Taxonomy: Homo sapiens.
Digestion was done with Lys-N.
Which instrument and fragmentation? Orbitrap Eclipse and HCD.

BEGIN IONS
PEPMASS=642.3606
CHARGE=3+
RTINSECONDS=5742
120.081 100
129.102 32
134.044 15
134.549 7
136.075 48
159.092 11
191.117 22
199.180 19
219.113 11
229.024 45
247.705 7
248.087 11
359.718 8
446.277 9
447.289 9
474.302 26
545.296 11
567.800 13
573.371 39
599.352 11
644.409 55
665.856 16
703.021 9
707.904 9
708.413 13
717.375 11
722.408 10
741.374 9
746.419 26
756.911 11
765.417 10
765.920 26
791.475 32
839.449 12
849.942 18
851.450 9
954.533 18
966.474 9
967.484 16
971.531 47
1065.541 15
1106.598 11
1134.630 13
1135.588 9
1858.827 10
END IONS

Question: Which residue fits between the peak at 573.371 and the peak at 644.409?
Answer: Peak-to-peak difference 71.038; matches alanine (A), residue mass 71.037.

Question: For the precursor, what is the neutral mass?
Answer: 1924.060 Da [(m/z − 1.00728) × 3].

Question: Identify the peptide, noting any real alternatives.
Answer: IITRDFPQYFAVVSRI (0.99)

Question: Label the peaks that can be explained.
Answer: 120.081 -> Imm-F | 136.075 -> Imm-Y | 191.117 -> int. FA-CO | 199.180 -> a2 | 219.113 -> int. FA | 474.302 -> y4 | 567.800 -> b9²⁺ | 573.371 -> y5 | 599.352 -> b5 | 644.409 -> y6 | 717.375 -> b12-H2O²⁺ | 746.419 -> b6 | 791.475 -> y7 | 954.533 -> y8 | 971.531 -> b8